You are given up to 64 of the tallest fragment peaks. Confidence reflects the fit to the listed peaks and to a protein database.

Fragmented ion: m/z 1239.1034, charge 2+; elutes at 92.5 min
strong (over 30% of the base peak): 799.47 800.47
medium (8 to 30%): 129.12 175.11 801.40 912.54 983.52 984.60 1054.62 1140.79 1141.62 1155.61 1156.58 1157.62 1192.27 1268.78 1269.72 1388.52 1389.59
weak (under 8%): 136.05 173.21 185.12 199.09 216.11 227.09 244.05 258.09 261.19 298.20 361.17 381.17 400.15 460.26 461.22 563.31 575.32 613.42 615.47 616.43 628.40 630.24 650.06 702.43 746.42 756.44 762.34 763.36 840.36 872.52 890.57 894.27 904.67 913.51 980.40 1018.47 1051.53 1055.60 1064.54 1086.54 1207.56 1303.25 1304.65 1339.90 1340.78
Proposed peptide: VNCSDNEFTQALTAAIPPESLTR, almost certain
Theoretical neutral mass: 2476.1904 Da | Matched intensity: 34% | Bond coverage: 10 of 22 | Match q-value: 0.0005 | Taxon: Mus musculus | Stretches of unproven order: V1-E7, F8-Q10, P18-T22
Explained peaks: 799.47: y(7), 1155.61: y(11), 983.52: y(9), 175.11: y(1), 1054.62: y(10), 912.54: y(8), 1268.78: y(12), 1269.72: y(12) iso1, 1055.60: y(10) iso1, 1339.90: y(13), 913.51: y(8) iso1, 762.34: b(7), 1304.65: b(12)-H2O, 702.43: y(6), 258.09: y(2)-H2O

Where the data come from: The sample analysed here came from Mus musculus. The sample: strain: TX1072 female embryonic stem cell line or derived clone; material: embryonic stem cell nuclear extract; extract: anti-FLAG immunoprecipitation, on-bead digest. Proteins were digested with trypsin. Instrument used: Orbitrap Fusion. Fragmentation used: HCD. Fragment m/z values are accurate only to about 0.5.